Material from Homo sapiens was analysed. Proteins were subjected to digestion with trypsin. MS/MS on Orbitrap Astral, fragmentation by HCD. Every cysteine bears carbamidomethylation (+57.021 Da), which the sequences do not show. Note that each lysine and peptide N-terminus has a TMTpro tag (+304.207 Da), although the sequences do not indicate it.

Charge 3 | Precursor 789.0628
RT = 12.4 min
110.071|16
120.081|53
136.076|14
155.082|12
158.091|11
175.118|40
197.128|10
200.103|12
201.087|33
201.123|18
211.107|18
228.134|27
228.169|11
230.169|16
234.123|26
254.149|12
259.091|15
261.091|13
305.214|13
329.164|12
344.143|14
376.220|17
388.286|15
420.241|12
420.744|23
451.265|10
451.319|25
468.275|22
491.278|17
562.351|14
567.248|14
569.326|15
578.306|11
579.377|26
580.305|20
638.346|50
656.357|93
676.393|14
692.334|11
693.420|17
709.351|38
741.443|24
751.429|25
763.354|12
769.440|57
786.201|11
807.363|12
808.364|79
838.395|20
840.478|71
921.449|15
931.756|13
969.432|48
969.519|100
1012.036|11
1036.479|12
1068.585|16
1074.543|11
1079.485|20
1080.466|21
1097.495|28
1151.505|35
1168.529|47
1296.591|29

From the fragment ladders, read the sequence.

Precursor record: m/z 789.0628 | charge 3+ | neutral mass 2364.167 Da.

Reading the y ions from the C-terminus, with water plus a proton (19.018) as the start:
y1 451.319: +432.301 = K(+304.21)
y2 579.377: +128.058 = Q
y3 693.420: +114.043 = N
Step from the final y ion to the whole peptide (MH+): 1671.75 = residues not identified by this step

From the N-terminus, the b series, with one proton (1.007) as its origin:
b1 420.241: +419.234 = D with the terminal +304.21
b2 491.278: +71.037 = A
b3 578.306: +87.028 = S
b5 808.364: +230.058 = a mass that would fit D + D
b6 921.449: +113.085 = L/I
b7 1036.479: +115.030 = D
b8 1151.505: +115.026 = D

Between the cleavages of b 1151.505 and y 693.420, by the precursor mass: 521.26 = residues not identified by this step

Result: DAS<230.058>LDD<521.26>NQK, incomplete where a mass is shown. Leu and Ile weigh the same, so both are written L.

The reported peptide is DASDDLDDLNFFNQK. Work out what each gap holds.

Gap 230.058 -> DD (230.054)
Gap 521.26 -> LNFF (521.264)
Total: 2364.173 Da calculated, 2364.167 Da from the precursor.

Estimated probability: 0.99
Annotation: immonium F 120.081, intact tag 305.214, internal DDL 344.143, b1 420.241, y4^2 420.744, y1 451.319, b2 491.278, y2-NH3 562.351, b3 578.306, y2 579.377, y8-H2O^2 656.357, y3-NH3 676.393, y3 693.420, b5 808.364, b6 921.449, b7 1036.479, b8 1151.505
Likely interfering peptide: YTSIAEVQAQMEEEYLR/3 at m/z 788.73, with y1 175.118, y3 451.265, b2 569.326, y4 580.305, y5 709.351, b4 769.440, y6 838.395, b5 840.478, y7 969.432, b6 969.519, b7 1068.585, y8 1097.495, y9 1168.529, y10 1296.591